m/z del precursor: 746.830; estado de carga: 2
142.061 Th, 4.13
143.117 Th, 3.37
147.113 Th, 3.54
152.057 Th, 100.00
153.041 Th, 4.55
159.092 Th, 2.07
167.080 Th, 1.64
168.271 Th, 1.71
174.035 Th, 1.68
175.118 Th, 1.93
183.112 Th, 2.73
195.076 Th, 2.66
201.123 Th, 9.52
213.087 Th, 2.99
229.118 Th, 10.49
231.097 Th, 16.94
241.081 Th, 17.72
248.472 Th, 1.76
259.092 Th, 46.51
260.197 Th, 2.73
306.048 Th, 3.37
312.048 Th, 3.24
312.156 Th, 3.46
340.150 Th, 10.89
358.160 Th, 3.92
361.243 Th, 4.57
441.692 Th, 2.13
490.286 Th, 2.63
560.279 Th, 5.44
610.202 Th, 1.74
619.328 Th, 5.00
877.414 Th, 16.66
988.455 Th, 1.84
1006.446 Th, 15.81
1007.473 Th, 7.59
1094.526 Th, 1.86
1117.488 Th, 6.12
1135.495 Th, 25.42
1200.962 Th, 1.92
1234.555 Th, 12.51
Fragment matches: b2 (259.09); y9 (1135.50); b2-H2O (241.08); a2 (231.10); y7 (877.41); y8 (1006.45); y10 (1234.56); b3-H2O (340.15); int. EV (229.12); int. EV-CO (201.12); y9-H2O (1117.49); y5 (619.33); y3 (361.24); b3 (358.16); y1 (147.11); y2 (260.20); y4 (490.29)
Candidate: EEVEEEEEETLK (prob. 99%)
Modified residues: none
Calculated monoisotopic mass: 1491.6464 Da
Share of listed intensity explained: 56%
Bond coverage: 9 of 11
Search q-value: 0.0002
From protein: Mediator of RNA polymerase II transcription subunit 6 (mdt-6, Q9N337)
Residues: 215-226
Species: Caenorhabditis elegans
Neutral mass: 1491.645 Da

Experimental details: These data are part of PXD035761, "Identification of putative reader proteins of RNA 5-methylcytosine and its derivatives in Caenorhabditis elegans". This one is from Caenorhabditis elegans. Recorded for this sample: material: whole worm lysate, RNA bait pulldown; time: gravid adult; medium: NGM plates with E. coli HB101. Protease for the digest: trypsin. Acquired on Q Exactive. Peaks come from MaxQuant's processed lists, in which most multiply charged fragments are given as 1+.